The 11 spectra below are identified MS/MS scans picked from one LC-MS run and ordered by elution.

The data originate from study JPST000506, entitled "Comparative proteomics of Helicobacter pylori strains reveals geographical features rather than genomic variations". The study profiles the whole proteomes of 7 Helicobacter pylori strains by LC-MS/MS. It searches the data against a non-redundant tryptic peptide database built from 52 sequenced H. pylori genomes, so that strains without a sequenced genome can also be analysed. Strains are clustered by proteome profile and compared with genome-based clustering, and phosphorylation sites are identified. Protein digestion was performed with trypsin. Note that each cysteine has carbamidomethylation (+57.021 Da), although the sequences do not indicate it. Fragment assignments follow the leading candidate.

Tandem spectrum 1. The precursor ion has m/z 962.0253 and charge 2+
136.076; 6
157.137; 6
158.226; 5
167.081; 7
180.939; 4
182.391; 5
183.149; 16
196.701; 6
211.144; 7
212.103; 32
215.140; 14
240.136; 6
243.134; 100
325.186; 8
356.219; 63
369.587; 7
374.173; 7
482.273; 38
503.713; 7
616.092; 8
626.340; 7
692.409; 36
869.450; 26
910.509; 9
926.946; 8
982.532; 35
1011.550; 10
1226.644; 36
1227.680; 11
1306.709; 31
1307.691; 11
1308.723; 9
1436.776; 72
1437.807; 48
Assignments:
183.149 internal PI-CO
211.144 internal PI
215.140 a2
243.134 b2
356.219 b3
374.173 internal EIM
482.273 y4
692.409 y6
910.509 y8
1011.550 y9
1226.644 y11
1436.776 y13
Leading candidate: IEIMPISQTFAPLPTHK
Assignment confidence: 99%
Other candidates: n/a
Monoisotopic mass: 1922.0336 Da
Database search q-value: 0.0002

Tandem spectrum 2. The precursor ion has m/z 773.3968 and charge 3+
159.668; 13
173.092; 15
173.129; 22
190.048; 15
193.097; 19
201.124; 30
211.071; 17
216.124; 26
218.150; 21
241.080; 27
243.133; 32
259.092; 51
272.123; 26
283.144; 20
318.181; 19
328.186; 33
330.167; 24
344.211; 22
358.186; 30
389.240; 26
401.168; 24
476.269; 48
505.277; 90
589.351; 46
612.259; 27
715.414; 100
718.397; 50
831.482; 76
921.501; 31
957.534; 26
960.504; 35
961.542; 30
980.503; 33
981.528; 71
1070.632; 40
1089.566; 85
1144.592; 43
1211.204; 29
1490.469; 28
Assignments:
330.167 internal ISE
389.240 y3
476.269 y4
589.351 y5
718.397 y6
831.482 y7
960.504 y8
1089.566 y9
Leading candidate: KISEAHSEFSLEEIELSLEK
Assignment confidence: 90%
Other candidates: n/a
Monoisotopic mass: 2317.1689 Da
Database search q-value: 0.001

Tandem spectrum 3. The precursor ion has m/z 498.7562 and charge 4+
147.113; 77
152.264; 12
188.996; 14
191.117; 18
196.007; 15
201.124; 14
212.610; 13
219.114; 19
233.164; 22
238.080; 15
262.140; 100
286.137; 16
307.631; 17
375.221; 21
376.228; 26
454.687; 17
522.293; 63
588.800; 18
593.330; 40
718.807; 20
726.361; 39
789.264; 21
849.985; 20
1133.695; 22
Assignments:
147.113 y1
191.117 internal AF-CO
219.114 internal AF
233.164 a2
262.140 y2
375.221 y3
522.293 y4
593.330 y5
726.361 b6
Leading candidate: LFDRGHLNSEVMAFIDK
Assignment confidence: 90%
Other candidates: n/a
Monoisotopic mass: 1990.9935 Da
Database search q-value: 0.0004

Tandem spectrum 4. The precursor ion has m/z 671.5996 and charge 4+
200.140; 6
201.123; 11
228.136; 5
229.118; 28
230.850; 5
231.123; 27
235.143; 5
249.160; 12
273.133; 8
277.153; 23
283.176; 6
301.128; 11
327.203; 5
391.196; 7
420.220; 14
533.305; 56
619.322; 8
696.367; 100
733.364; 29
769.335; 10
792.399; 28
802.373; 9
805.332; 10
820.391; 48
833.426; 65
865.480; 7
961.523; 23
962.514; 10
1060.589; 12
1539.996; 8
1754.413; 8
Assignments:
200.140 internal IN-CO
201.123 internal LS
228.136 internal IN
249.160 internal LY-CO
273.133 internal HY-CO
277.153 internal LY
301.128 internal HY
391.196 internal NLY
420.220 y4
533.305 y5
619.322 b5
696.367 y6
733.364 b6
792.399 a7
820.391 b7
833.426 y7
961.523 y8
962.514 y8 13C
1060.589 y9
Leading candidate: RYEGINSHNLYLYVKHYLSSAR
Assignment confidence: 90%
Other candidates: n/a
Monoisotopic mass: 2682.3667 Da
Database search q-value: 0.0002

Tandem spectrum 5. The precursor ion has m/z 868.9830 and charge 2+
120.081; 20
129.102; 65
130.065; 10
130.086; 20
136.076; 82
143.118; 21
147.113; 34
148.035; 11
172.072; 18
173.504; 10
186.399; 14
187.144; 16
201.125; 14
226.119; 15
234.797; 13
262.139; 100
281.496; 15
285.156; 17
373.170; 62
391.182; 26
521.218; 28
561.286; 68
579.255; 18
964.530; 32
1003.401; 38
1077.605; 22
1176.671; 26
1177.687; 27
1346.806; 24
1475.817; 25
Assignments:
129.102 y1-H2O
130.086 y1-NH3
147.113 y1
262.139 y2
373.170 y3-H2O
391.182 y3
561.286 y5
1077.605 b9
1176.671 b10
1177.687 b10 13C
1475.817 b13
Leading candidate: SRVHELLELVGLEDK
Assignment confidence: 90%
Other candidates: n/a
Monoisotopic mass: 1735.9468 Da
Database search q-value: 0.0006

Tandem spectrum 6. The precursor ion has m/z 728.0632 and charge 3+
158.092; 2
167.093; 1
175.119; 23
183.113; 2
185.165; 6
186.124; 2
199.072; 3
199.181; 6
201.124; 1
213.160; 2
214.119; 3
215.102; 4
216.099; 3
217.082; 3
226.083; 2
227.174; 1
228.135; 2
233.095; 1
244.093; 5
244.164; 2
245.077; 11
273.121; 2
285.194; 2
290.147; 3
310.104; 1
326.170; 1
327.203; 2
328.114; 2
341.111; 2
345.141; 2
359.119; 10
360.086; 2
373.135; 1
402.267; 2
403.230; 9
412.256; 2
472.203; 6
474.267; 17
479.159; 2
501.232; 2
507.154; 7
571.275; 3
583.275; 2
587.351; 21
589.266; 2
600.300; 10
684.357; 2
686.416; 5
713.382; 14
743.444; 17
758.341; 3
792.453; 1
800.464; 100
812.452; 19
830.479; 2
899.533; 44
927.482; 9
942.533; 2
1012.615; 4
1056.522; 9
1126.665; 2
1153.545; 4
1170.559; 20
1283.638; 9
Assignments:
158.092 y1-NH3
175.119 y1
185.165 internal VL-CO
213.160 internal VL
214.119 internal VGG
215.102 internal VD
216.099 internal NE-CO
217.082 internal DE-CO
226.083 internal NE-H2O
228.135 internal NL
244.093 internal NE
245.077 internal DE
273.121 y2-NH3
290.147 y2
327.203 internal NLV
341.111 internal DEN-H2O
359.119 internal DEN
373.135 internal NEE
403.230 y3
472.203 internal NEEV
474.267 y4
501.232 b4
583.275 b5-NH3
587.351 y5
600.300 b5
686.416 y6
713.382 b6
743.444 y7
800.464 y8
812.452 b7
899.533 y9
927.482 b8
1012.615 y10
1056.522 b9
1126.665 y11
1153.545 b10-NH3
1170.559 b10
1283.638 b11
Leading candidate: KNEEVLVDENLVGGVIALDR
Assignment confidence: 99%
Other candidates: n/a
Monoisotopic mass: 2181.1641 Da
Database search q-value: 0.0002

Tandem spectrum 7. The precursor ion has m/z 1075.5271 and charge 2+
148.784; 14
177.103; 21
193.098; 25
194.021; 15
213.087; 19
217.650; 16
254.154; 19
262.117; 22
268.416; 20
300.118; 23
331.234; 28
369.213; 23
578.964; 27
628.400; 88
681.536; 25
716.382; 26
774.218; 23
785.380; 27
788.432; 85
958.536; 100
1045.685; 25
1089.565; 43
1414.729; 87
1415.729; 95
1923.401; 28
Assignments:
177.103 a2
213.087 internal PD
262.117 b3
300.118 internal SPD
331.234 y3
369.213 internal PSIA
628.400 y6
788.432 y7
958.536 y9
1089.565 y10
1414.729 y13
1415.729 y13 13C
Leading candidate: GFGLGGCSPDIMGICPSIAIK
Assignment confidence: 90%
Other candidates: n/a
Monoisotopic mass: 2149.0370 Da
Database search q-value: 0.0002

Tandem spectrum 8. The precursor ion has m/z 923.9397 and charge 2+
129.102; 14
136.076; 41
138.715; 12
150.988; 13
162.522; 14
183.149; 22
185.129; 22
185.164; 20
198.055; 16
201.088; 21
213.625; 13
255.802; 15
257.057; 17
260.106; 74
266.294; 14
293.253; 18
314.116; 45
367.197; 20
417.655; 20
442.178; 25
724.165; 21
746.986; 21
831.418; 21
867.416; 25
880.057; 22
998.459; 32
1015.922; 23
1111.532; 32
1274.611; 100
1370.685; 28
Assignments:
129.102 y1-H2O
136.076 imm(Y)
185.129 internal AL
201.088 b2
260.106 internal MQ
314.116 b3-H2O
367.197 y3
442.178 b4-H2O
831.418 b7-H2O
867.416 y8
998.459 y9
1111.532 y10
1274.611 y11
1370.685 y12-NH3
Leading candidate: EAMQIYLMSALNDGYK
Assignment confidence: 90%
Other candidates: n/a
Monoisotopic mass: 1845.8641 Da
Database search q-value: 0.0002

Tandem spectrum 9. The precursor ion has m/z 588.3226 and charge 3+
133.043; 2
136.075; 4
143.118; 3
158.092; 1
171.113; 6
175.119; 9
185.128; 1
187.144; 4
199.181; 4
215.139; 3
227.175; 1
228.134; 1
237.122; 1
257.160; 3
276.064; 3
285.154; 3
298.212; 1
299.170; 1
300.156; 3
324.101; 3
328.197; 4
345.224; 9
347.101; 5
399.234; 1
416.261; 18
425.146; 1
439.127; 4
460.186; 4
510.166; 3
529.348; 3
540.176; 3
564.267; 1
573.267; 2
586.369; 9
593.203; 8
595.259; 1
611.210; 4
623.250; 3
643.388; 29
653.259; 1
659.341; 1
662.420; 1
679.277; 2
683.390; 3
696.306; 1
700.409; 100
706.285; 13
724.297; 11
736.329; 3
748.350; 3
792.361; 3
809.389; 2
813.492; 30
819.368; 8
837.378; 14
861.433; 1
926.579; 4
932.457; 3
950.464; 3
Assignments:
133.043 imm(C(cam))
136.075 imm(Y)
143.118 internal IG-CO
158.092 y1-NH3
171.113 internal IG
175.119 y1
185.128 internal AL
187.144 a2
199.181 internal LI-CO
215.139 b2
227.175 internal LI
228.134 internal IGG
276.064 internal CD
285.154 internal IGGG
298.212 internal ALI
299.170 internal GGLA
300.156 internal DAL
324.101 internal YC
328.197 y3-NH3
345.224 y3
347.101 internal CDA
399.234 y4-NH3
416.261 y4
425.146 internal TYC
439.127 internal YCD
460.186 internal CDAL
510.166 internal YCDA
529.348 y5
540.176 internal TYCD
586.369 y6
643.388 y7
653.259 b5
696.306 a6
700.409 y8
706.285 b6-H2O
724.297 b6
809.389 a7
813.492 y9
819.368 b7-H2O
837.378 b7
926.579 y10
932.457 b8-H2O
950.464 b8
Leading candidate: ITYCDALIIGGGLAGLR
Assignment confidence: 99%
Other candidates: n/a
Monoisotopic mass: 1761.9447 Da
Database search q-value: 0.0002

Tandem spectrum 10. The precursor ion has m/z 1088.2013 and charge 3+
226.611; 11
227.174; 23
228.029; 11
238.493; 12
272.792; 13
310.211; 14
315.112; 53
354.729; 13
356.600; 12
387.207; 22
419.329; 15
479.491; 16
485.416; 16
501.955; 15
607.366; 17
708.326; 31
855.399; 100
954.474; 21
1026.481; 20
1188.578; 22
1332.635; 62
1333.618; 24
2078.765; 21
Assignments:
227.174 b2
310.211 internal PVL
387.207 b3
708.326 y6
855.399 y7
954.474 y8
1188.578 y10
1332.635 y12
1333.618 y12 13C
Leading candidate: ILCATYPVLNWKDENLGSYAVFCNSLSK
Assignment confidence: 90%
Other candidates: n/a
Monoisotopic mass: 3261.5839 Da
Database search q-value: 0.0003

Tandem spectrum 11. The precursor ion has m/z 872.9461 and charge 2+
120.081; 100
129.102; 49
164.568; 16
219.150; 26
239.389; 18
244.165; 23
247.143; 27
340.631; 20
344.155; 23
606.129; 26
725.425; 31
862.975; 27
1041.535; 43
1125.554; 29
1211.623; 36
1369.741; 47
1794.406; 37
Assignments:
120.081 imm(F)
129.102 y1-H2O
219.150 a2
247.143 b2
1041.535 y9
1211.623 y11
1369.741 y13
Leading candidate: VFESAAVDTSIMSFIK
Assignment confidence: 90%
Other candidates: n/a
Monoisotopic mass: 1743.8753 Da
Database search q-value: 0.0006